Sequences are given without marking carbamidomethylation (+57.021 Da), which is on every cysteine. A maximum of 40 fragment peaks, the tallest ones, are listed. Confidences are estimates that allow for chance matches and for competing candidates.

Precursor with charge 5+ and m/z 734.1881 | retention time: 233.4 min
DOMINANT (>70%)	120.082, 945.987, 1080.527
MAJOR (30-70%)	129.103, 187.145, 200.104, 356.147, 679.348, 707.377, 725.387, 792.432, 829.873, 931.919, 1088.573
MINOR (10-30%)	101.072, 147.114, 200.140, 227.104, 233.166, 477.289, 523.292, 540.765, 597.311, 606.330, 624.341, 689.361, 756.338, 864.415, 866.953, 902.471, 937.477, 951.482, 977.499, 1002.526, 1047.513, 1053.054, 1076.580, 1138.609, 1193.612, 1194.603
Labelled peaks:
mz,ion
1080.527,b10+
945.987,y18++
129.103,y1-H2O+
792.432,y7+
679.348,y6+
725.387,b7+
200.104,AQ internal
356.147,PEE internal
1088.573,y21++
707.377,b7-H2O+
523.292,b5+
902.471,y17++
1002.526,y19++
1076.580,y10+
227.104,PE internal
951.482,b9+
866.953,y16++
1053.054,y20++
937.477,y18-NH3++
624.341,b6+
597.311,b11++
147.114,y1+
477.289,y4+
1193.612,b11+
606.330,b6-H2O+
101.072,imm. Q
540.765,b10++
Putative peptide: (-17.03)-QSKPVTTPEEIAQVATISANGDKEIGNIISDAMKK (prob. 99%)
Modified residues: cyclisation to pyroglutamate on the N-terminus
Backbone bonds with an ion: 17 of 34
Source protein: 60 kDa heat shock protein, mitochondrial (HSPD1, P10809)

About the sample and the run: Organism: Homo sapiens. Conditions of this sample: material: cell line; strain: IOSE397. Digestion protease: trypsin. Fragment ions were generated by HCD.